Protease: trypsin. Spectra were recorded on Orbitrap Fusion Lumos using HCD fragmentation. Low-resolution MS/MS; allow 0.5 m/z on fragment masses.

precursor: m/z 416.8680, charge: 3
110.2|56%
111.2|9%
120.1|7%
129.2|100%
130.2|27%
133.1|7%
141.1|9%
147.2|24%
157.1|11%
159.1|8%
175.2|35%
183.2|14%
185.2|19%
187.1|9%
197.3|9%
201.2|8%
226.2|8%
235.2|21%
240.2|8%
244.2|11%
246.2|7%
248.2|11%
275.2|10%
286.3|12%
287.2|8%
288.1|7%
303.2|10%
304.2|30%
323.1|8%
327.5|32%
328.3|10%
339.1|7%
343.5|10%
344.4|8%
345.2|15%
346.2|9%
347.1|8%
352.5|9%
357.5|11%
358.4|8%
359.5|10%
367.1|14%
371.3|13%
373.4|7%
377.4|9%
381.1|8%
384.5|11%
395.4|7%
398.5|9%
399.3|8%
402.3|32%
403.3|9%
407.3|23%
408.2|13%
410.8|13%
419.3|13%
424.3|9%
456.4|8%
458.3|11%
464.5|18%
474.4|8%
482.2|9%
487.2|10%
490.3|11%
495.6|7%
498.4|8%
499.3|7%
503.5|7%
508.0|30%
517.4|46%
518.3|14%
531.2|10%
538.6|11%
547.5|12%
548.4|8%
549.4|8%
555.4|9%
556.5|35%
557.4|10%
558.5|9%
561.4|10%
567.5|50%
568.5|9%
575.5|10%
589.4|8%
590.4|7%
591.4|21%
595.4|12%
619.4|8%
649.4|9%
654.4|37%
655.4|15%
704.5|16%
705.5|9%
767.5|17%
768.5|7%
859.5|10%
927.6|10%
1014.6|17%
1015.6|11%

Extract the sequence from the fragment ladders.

Precursor neutral mass is 1247.582 Da (m/z 416.8680, charge state 3+).

y ions read from the C-terminal end; the starting point is water plus a proton (19.018):
y1 175.2: +156.2 = R
y2 303.2: +128.0 = K/Q
y3 402.3: +99.1 = V
y4 517.4: +115.1 = D
y5 654.4: +137.0 = H
y6 767.5: +113.1 = L/I
y7 927.6: +160.1 = C(+57.02)
y8 1014.6: +87.0 = S
What is left from the last y ion to MH+: 234.0 = a gap that could be A + Y, or F + S, or H + P, or M(+15.99) + S

Take a proton (1.007) as the start and read the b series from the N-terminus:
b2 235.2: +234.2 = a gap that could be A + Y, or F + S, or H + P, or M(+15.99) + S
b4 482.2: +247.0 = a gap that could be C(+57.02) + S
b5 595.4: +113.2 = L/I

Reading, N- to C-terminus: [234.2 Da]SC[Carbamidomethyl]LHDV(K/Q)R (unresolved stretches are given as masses). L = Leu or Ile.

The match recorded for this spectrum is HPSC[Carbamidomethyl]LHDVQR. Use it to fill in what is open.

234.2: HP, 234.112 by calculation
The whole peptide comes to 1247.583 Da, against 1247.582 measured.

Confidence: confident, 99%
Assigned peaks: 175.2 (y1) | 303.2 (y2) | 402.3 (y3) | 517.4 (y4) | 654.4 (y5) | 327.5 (y5²⁺) | 767.5 (y6) | 384.5 (y6²⁺) | 927.6 (y7) | 464.5 (y7²⁺) | 1014.6 (y8) | 508.0 (y8²⁺) | 339.1 (y8³⁺) | 556.5 (y9²⁺) | 235.2 (b2) | 482.2 (b4) | 595.4 (b5) | 424.3 (b7²⁺) | 157.1 (y1-H2O) | 286.3 (y2-NH3) | 304.2 (b3-H2O) | 110.2 (Imm-H) | 403.3 (y3 iso1) | 518.3 (y4 iso1) | 655.4 (y5 iso1) | 768.5 (y6 iso1) | 1015.6 (y8 iso1)